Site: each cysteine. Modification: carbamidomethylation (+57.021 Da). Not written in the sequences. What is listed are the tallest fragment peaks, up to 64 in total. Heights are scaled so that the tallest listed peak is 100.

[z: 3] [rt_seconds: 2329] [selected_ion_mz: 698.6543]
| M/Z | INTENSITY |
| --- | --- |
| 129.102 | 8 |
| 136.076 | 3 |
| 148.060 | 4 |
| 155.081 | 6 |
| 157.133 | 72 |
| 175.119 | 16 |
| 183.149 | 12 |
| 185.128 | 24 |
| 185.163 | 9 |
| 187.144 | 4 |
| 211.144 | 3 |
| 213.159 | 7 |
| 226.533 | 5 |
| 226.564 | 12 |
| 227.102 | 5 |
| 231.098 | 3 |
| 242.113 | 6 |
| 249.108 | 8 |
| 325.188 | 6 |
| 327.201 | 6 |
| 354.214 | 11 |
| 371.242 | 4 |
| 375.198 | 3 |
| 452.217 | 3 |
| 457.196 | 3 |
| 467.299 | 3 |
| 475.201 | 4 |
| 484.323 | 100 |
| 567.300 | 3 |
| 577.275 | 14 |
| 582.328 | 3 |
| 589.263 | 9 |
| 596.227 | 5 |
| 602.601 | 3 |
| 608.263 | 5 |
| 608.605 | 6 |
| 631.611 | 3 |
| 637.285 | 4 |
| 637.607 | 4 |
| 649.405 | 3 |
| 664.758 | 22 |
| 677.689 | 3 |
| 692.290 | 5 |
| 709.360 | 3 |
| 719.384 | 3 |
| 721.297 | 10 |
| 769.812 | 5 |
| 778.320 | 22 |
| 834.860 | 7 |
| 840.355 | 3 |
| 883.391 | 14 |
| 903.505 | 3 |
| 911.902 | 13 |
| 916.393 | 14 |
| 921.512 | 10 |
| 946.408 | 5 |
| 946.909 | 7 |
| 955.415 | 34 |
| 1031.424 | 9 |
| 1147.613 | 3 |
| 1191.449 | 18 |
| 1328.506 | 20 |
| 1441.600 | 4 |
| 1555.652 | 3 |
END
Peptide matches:
- ALSGPINIHCDHSDAMAER | almost certain, 99%
Elemental formula: C85H136N28O30S2
Mass error: -0.4 ppm
Backbone bonds with an ion: 13 of 18
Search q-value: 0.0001
Protein match: Pyruvate synthase subunit PorA (Ferpe_1201, H9UCP6)
Location: 110-128
Species: Fervidobacterium pennivorans
Stretches of unproven order: A1-L2, H12-D14, A15-M16, A17-E18
Labelled peaks: 175.119 is y1, 375.198 is y3, 577.275 is y5, 916.393 is y8, 1031.424 is y9, 1191.449 is y10, 596.227 is y10(2+), 1328.506 is y11, 664.758 is y11(2+), 1441.600 is y12, 721.297 is y12(2+), 778.320 is y13(2+), 834.860 is y14(2+), 883.391 is y15(2+), 911.902 is y16(2+), 955.415 is y17(2+), 185.128 is b2, 903.505 is b9, 769.812 is y13-NH3(2+), 946.408 is y17-H2O(2+), 946.909 is y17-NH3(2+), 157.133 is a2, 155.081 is int(GP), 183.149 is int(PI-CO), 211.144 is int(PI), 242.113 is int(SGP), 325.188 is int(PIN)

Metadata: Source species: Fervidobacterium pennivorans DSM 9078. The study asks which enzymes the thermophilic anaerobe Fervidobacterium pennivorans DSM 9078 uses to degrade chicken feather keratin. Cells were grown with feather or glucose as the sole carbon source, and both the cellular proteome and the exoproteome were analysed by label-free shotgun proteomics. Sample details: strain: DSM 9078; genome: CP003260. Peptides were produced with trypsin as the protease. Acquisition instrument: Orbitrap Exploris 480.